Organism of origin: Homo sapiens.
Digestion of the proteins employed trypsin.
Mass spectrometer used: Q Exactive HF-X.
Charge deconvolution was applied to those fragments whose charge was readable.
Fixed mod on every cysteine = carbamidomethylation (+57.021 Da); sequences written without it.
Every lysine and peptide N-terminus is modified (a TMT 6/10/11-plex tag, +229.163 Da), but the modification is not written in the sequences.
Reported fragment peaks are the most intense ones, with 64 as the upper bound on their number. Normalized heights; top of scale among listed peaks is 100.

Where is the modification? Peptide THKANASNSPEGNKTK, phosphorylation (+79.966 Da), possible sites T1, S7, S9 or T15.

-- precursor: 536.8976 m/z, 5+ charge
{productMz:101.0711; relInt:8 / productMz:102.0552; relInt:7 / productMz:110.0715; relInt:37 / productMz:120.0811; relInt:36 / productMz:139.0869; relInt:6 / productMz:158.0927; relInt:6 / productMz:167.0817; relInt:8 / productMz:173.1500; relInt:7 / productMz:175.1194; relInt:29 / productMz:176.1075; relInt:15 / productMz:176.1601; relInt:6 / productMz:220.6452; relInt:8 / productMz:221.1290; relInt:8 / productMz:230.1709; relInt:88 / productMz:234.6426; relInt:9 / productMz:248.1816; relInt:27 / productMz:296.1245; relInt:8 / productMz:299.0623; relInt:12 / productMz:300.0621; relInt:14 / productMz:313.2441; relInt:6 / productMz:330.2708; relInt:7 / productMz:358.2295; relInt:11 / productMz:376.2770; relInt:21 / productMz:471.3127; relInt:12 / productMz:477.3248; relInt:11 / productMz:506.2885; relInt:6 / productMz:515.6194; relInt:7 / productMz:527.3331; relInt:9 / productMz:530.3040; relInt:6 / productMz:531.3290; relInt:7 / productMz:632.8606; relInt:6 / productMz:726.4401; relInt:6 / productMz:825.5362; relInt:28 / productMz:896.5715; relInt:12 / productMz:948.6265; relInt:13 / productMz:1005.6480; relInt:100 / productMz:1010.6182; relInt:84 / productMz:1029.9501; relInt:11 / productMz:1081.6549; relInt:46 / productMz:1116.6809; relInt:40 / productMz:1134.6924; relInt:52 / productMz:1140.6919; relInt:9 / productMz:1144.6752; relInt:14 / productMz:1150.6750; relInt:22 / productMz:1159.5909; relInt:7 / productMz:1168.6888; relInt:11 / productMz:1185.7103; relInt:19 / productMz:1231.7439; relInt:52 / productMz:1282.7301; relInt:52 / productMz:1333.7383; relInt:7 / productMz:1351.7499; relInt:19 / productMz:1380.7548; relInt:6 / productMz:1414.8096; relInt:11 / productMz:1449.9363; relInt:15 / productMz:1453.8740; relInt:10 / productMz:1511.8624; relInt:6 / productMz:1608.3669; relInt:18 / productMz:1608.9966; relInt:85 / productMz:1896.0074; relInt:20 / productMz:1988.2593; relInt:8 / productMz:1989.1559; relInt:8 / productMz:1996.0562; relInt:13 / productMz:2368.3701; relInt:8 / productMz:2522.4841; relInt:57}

So it is S9: THKANASNS[Phospho]PEGNKTK. A fit to b7 at 1168.6888 and b8 at 1282.7301 is obtained with S9 and not with S7. A modification at S9 accounts for y5 at 1005.6480, y6 at 1134.6924 and y7 at 1231.7439, whereas one at T15 does not. The signal assigned to b5 at 1010.6182, b6 at 1081.6549 and b8 at 1282.7301 is compatible with S9 and not with T1.

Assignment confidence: very high
Fragment assignments:
  102.06 immonium E
  110.07 immonium H
  230.17 cleaved tag
  234.64 b2^2
  376.28 y1
  477.32 y2
  632.86 b8-H2O^2
  825.54 b3
  896.57 b4
  948.63 y4
  1005.65 y5
  1010.62 b5
  1081.65 b6
  1116.68 y6-H2O
  1134.69 y6
  1140.69 a7
  1150.68 b7-H2O
  1168.69 b7
  1231.74 y7
  1282.73 b8
  1351.75 b9-H3PO4
  1414.81 y9-H3PO4